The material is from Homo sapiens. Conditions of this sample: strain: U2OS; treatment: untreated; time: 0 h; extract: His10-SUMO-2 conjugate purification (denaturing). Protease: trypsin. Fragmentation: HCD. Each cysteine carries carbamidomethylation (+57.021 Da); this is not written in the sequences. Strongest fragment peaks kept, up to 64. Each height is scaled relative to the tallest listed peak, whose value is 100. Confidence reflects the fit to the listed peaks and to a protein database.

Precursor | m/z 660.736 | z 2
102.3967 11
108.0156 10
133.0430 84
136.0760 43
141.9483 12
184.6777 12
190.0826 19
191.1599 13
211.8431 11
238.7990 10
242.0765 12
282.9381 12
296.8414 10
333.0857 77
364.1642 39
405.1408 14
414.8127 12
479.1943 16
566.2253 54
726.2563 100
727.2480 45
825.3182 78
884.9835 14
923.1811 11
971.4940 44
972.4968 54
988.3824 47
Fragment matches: 364.1642 y3 | 479.1943 y4 | 566.2253 y5 | 726.2563 y6 | 825.3182 y7 | 988.3824 y8 | 333.0857 b3 | 133.0430 Imm-C(cam) | 136.0760 Imm-Y
Suggested sequence: DGCYVCSDCGK [near certain]
Chemical formula: C50H77N15O21S3 | Share of listed intensity explained: 62% | Residues whose order the peaks leave open: D1-C3, C9-K11